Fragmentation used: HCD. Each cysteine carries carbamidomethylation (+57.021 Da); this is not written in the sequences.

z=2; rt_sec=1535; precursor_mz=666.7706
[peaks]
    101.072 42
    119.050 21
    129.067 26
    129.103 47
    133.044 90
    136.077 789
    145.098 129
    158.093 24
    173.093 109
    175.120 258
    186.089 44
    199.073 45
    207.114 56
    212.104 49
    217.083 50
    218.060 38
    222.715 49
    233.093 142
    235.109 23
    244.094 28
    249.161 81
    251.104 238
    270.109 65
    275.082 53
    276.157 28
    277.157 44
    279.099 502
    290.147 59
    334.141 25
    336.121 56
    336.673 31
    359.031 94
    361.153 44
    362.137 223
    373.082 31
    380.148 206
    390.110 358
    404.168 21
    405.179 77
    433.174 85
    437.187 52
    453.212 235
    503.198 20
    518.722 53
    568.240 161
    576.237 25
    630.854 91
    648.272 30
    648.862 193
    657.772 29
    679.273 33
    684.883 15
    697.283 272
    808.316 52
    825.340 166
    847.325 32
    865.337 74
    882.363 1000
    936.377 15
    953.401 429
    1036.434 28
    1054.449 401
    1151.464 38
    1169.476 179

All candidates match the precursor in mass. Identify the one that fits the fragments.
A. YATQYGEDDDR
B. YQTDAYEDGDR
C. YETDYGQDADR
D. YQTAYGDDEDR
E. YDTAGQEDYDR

E, sequence YDTAGQEDYDR. Ion types: b and y; matched: 5 for A, 4 for B, 3 for C, 3 for D and 12 for E.

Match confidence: near certain
Peaks accounted for: 101.072: imm. Q, 129.067: int(AG), 136.077: imm. Y, 145.098: int(TA-CO), 158.093: y1-NH3, 173.093: int(TA), 175.120: y1, 186.089: int(GQ), 199.073: int(DT-H2O), 217.083: int(DT), 251.104: a2, 279.099: b2, 290.147: y2, 362.137: b3-H2O, 380.148: b3, 404.168: y6-H2O++, 433.174: b4-H2O, 453.212: y3, 518.722: y9-H2O++, 568.240: y4, 576.237: y10-H2O++, 657.772: prec-H2O++, 679.273: y5-H2O, 697.283: y5, 808.316: y6-NH3, 825.340: y6, 865.337: y7-NH3, 882.363: y7, 936.377: y8-NH3, 953.401: y8, 1036.434: y9-H2O, 1054.449: y9, 1151.464: y10-H2O, 1169.476: y10